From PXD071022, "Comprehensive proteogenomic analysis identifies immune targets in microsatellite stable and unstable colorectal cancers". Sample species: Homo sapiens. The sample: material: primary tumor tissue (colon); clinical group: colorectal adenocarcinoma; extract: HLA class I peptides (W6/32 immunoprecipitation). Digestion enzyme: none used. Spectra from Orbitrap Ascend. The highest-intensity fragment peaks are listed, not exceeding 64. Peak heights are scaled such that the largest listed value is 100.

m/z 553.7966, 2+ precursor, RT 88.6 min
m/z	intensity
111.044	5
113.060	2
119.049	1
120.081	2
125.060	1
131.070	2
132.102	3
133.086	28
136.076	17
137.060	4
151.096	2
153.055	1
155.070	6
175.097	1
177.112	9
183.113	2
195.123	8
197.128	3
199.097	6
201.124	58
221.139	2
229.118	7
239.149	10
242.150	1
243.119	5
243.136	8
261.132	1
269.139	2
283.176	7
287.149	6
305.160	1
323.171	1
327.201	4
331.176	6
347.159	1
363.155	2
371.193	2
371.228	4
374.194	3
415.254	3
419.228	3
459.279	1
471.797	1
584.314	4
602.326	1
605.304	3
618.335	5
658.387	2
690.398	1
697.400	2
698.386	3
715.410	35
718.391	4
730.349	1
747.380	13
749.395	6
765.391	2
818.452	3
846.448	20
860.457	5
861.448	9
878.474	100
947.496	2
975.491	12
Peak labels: 132.102 is y1 +L | 658.387 is y5 | 715.410 is y6 +G | 878.474 is y7 +Y | 229.118 is b2 +DL | 605.304 is b5 +YGR | 718.391 is b6 +L | 846.448 is b7 +Q | 975.491 is b8 +E | 243.136 is y2-H2O | 371.193 is y3-H2O | 697.400 is y6-H2O | 698.386 is y6-NH3 | 860.457 is y7-H2O | 861.448 is y7-NH3 | 201.124 is a2 | 690.398 is a6 | 818.452 is a7 | 947.496 is a8 | 242.150 is internal-LQ | 136.076 is imm. Y
Likeliest peptide: DLYGRLQEL
Certainty: confident, 99%
Modifications: none
Molecular formula: C49H79N13O16
Bonds covered: 7 of 8
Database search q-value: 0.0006
Protein: Bridge-like lipid transfer protein family member 1 (BLTP1, Q2LD37)
Residues: 143-151